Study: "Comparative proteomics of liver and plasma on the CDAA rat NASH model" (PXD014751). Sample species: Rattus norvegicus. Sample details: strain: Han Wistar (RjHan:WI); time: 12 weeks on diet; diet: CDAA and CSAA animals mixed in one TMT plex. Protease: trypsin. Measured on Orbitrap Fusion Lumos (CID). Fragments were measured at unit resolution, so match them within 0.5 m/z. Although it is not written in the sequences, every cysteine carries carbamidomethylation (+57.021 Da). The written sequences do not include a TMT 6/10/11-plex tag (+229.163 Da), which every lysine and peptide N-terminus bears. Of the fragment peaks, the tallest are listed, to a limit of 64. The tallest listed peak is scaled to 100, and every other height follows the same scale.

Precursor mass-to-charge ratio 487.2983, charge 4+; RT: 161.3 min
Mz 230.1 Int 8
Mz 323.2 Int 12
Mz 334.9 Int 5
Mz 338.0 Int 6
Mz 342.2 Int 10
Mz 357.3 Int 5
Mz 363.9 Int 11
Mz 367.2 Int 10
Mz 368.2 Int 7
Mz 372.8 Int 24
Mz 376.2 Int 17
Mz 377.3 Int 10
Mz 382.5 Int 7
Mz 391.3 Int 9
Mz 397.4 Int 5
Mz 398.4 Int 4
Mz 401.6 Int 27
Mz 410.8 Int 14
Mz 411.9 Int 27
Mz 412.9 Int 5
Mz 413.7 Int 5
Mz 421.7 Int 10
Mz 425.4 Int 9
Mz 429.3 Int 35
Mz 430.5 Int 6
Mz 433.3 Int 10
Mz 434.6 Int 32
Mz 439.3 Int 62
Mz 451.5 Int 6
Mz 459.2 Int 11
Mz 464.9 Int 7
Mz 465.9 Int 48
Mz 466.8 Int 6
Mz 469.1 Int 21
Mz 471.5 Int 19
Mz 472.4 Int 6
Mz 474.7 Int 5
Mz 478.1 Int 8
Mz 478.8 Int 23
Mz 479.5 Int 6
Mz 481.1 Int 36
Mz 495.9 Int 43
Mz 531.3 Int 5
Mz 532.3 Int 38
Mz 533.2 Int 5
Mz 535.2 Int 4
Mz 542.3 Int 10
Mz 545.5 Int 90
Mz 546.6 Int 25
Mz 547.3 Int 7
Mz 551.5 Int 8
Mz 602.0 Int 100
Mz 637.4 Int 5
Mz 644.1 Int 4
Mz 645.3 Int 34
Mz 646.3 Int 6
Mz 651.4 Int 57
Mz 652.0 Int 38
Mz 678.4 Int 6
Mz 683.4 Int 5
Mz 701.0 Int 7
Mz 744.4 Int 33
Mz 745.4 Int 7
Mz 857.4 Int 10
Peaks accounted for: 342.2 = y4^2 | 376.2 = y1 | 410.8 = y5^2 | 433.3 = y2 | 434.6 = y10^3 | 439.3 = y6^2 | 478.8 = b7^2 | 495.9 = y7^2 | 532.3 = b3 | 533.2 = b3 isotope | 545.5 = y8^2 | 602.0 = y9^2 | 645.3 = b4 | 646.3 = b4 isotope | 651.4 = y10^2 | 683.4 = y4 | 701.0 = b11^2 | 744.4 = b5 | 745.4 = b5 isotope | 857.4 = b6
Possible identities:
#1 GNMIVIVLGHHLGK (0.99)
PTMs: only the fixed ones
Error: -3.1 ppm
Share of listed intensity explained: 53%
Bond coverage: 11 of 13
Observed mass: 1945.164 Da
Residues the ladder does not order: G1-M3